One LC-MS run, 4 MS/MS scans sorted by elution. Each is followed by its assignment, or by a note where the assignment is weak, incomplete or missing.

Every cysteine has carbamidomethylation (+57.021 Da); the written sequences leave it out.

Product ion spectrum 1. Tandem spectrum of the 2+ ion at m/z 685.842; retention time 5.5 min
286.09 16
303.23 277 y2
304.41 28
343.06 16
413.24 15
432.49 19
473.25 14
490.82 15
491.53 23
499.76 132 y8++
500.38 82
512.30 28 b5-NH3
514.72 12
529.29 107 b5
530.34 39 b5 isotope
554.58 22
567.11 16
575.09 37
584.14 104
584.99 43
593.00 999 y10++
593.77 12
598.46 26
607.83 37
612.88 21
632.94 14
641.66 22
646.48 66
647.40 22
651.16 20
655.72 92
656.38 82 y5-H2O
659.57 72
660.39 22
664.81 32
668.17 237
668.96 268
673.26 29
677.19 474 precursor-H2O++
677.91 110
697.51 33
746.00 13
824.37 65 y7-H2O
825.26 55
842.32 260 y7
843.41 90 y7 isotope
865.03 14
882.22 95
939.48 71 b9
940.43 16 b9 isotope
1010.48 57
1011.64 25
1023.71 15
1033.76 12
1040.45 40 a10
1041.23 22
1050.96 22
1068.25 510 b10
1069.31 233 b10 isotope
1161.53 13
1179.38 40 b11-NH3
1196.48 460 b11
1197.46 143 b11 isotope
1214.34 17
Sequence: GEGERPAQNEKR
Reliability: 80%
Competing matches: something else 20%

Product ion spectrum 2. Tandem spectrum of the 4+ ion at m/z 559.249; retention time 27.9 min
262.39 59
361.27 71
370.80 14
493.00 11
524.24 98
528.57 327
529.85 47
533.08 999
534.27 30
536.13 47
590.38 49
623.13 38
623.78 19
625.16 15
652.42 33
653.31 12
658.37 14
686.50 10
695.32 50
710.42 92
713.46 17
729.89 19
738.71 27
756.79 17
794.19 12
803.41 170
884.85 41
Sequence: unknown

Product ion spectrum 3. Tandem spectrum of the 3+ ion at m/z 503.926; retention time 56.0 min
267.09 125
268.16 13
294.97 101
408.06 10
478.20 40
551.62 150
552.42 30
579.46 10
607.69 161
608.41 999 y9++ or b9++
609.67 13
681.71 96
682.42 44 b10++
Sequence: RHPFFRNM[Oxidation]NFK
Reliability: 75%
Competing matches: something else 25%

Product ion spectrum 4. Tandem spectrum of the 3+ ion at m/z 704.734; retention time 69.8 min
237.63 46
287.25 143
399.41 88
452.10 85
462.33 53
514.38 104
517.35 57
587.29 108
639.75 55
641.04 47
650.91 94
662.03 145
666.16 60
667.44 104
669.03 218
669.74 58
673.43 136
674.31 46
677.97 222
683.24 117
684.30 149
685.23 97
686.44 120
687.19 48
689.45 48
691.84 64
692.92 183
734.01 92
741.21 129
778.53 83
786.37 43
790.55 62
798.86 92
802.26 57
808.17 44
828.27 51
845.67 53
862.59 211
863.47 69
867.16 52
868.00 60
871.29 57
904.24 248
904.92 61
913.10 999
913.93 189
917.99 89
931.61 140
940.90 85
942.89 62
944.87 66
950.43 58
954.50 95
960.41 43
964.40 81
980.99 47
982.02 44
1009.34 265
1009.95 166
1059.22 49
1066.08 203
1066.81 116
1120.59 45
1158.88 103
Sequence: unknown

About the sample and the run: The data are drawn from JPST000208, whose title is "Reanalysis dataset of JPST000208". The sample originates from Homo sapiens. SILAC-labelled cell lysates (SW480 light, SW620 heavy) mixed, digested, separated by strong cation exchange fractionation followed by reversed-phase nanoLC-MS/MS with CID on an LTQ Orbitrap Velos. The sample: material: cultured cells; health: colorectal cancer; mixed cell lines: SW480 (non-metastatic) and SW620 (metastatic). Cleaved with trypsin. MS instrument: LTQ Orbitrap Velos. Fragment tolerance: 0.5 m/z.